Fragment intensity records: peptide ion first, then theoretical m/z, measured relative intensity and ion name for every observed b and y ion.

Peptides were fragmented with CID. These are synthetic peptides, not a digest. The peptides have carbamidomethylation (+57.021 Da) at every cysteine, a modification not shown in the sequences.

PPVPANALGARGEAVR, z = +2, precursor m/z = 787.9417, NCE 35
641.355=999 <y13++>,
739.415=819 <y15++>,
1230.659=569 <b13+>,
1400.765=509 <b15+>,
758.427=430 <y7+>,
690.889=340 <y14++>,
345.224=330 <y3+>,
531.289=260 <y5+>,
294.181=220 <b3+>,
1281.702=210 <y13+>,
760.435=200 <b8+>,
576.314=180 <b6+>,
1044.595=170 <b11+>,
700.886=160 <b15++>,
999.569=120 <y10+>,
651.352=100 <b14++>,
687.390=100 <y6+>,
815.448=90 <y8+>,
615.833=80 <b13++>,
928.532=80 <y9+>,
462.271=70 <b5+>,
557.310=50 <y11++>,
647.351=50 <b7+>,
888.494=50 <b10+>,
1113.612=50 <y11+>,
1301.696=50 <b14+>,
391.234=40 <b4+>,
500.288=40 <y10++>,
1101.616=40 <b12+>,
1380.771=40 <y14+>,
474.267=30 <y4+>,
522.801=30 <b11++>,
274.187=20 <y2+>,
464.770=20 <y9++>,
551.312=20 <b12++>,
592.828=20 <y12++>,
1184.649=20 <y12+>,
1477.823=20 <y15+>,
817.457=10 <b9+>

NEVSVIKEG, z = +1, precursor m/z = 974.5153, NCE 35
899.483=999 <b8+>,
642.346=290 <b6+>,
446.261=180 <y4+>,
343.161=170 <b3+>,
632.361=120 <y6+>,
731.430=120 <y7+>,
529.262=100 <b5+>,
333.177=70 <y3+>,
770.441=70 <b7+>,
430.193=60 <b4+>,
545.329=40 <y5+>

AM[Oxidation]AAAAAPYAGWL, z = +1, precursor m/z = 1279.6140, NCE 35
706.356=999 <y6+>,
1148.519=829 <b12+>,
777.393=270 <y7+>,
905.419=260 <b10+>,
962.440=130 <b11+>,
834.381=120 <b9+>,
574.265=80 <b7+>,
848.430=60 <y8+>,
919.467=60 <y9+>,
1061.542=50 <y11+>,
503.228=30 <b6+>,
990.504=30 <y10+>,
432.191=10 <b5+>,
446.240=10 <y4+>

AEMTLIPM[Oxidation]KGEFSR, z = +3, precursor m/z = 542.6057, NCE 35
713.365=999 <y12++>,
484.237=559 <y8++>,
647.845=210 <y11++>,
597.321=110 <y10++>,
201.087=100 <b2+>,
659.343=90 <b6+>,
332.127=30 <b3+>,
433.175=30 <b4+>,
595.283=30 <y5+>,
409.219=20 <y3+>,
435.711=20 <y7++>,
516.267=20 <b9++>,
609.299=20 <b11++>

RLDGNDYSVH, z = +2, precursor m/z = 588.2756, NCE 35
1020.474=999 <b9+>,
671.311=430 <b6+>,
556.284=330 <b5+>,
505.241=300 <y4+>,
385.219=180 <b3+>,
921.406=170 <b8+>,
791.332=160 <y7+>,
834.374=80 <b7+>,
510.225=70 <y9++>,
1019.443=70 <y9+>,
255.145=60 <y2+>,
342.177=40 <y3+>,
461.207=40 <b8++>,
510.741=30 <b9++>,
906.359=30 <y8+>,
270.192=20 <b2+>,
396.170=10 <y7++>,
442.241=10 <b4+>,
453.683=10 <y8++>

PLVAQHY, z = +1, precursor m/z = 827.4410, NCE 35
646.367=999 <b6+>,
509.308=200 <b5+>,
319.140=160 <y2+>,
518.236=160 <y4+>,
617.304=120 <y5+>,
730.388=70 <y6+>,
310.213=60 <b3+>,
381.250=50 <b4+>,
447.199=50 <y3+>

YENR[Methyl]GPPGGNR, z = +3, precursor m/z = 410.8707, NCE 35
469.749=999 <y9++>,
500.258=729 <y5+>,
534.271=310 <y10++>,
366.177=240 <b6++>,
293.113=140 <b2+>,
403.205=110 <y4+>,
299.159=100 <y6++>,
634.294=100 <b5+>,
250.632=40 <y5++>,
202.106=30 <y4++>,
289.162=30 <y2+>,
317.651=30 <b5++>,
346.183=30 <y3+>,
327.670=20 <y7++>,
577.273=20 <b4+>,
597.310=20 <y6+>,
654.332=20 <y7+>,
443.214=10 <b8++>

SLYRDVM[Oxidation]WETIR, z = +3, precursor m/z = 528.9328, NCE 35
692.838=999 <y10++>,
704.373=210 <y5+>,
441.213=170 <b7++>,
389.251=110 <y3+>,
518.293=90 <y4+>,
520.288=90 <b4+>,
598.774=90 <b9++>,
426.208=80 <y6++>,
705.840=70 <b11++>,
201.123=60 <b2+>,
881.419=60 <b7+>,
352.690=50 <y5++>,
734.383=50 <b6+>,
475.742=40 <y7++>,
611.306=40 <y9++>,
635.315=30 <b5+>,
367.695=20 <b6++>,
851.408=20 <y6+>,
288.203=10 <y2+>,
749.380=10 <y11++>

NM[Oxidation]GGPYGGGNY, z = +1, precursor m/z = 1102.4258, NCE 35
841.348=999 <y9+>,
727.305=909 <y7+>,
921.352=649 <b10+>,
784.326=410 <y8+>,
988.383=240 <y10+>,
636.245=230 <b6+>,
807.309=120 <b9+>,
693.266=80 <b7+>,
467.188=70 <y5+>,
750.288=70 <b8+>,
630.252=30 <y6+>,
473.181=20 <b5+>

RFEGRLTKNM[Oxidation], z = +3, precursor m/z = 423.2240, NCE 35
494.788=999 <b8++>,
551.809=537 <b9++>,
433.219=407 <b3+>,
323.675=130 <b5++>,
556.282=111 <y9++>,
166.053=92 <y1+>,
280.096=55 <y2+>,
304.177=55 <b2+>,
408.191=37 <y3+>,
430.741=37 <b7++>,
509.239=37 <y4+>,
622.323=37 <y5+>

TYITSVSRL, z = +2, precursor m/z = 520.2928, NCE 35
775.467=999 <y7+>,
662.383=949 <y6+>,
237.655=619 <y4++>,
265.118=609 <b2+>,
454.745=539 <b8++>,
561.336=370 <y5+>,
375.235=290 <y3+>,
378.202=290 <b3+>,
474.303=260 <y4+>,
479.250=160 <b4+>,
908.484=120 <b8+>,
288.203=90 <y2+>,
665.350=80 <b6+>,
566.282=70 <b5+>,
388.237=60 <y7++>,
752.383=30 <b7+>,
469.769=20 <y8++>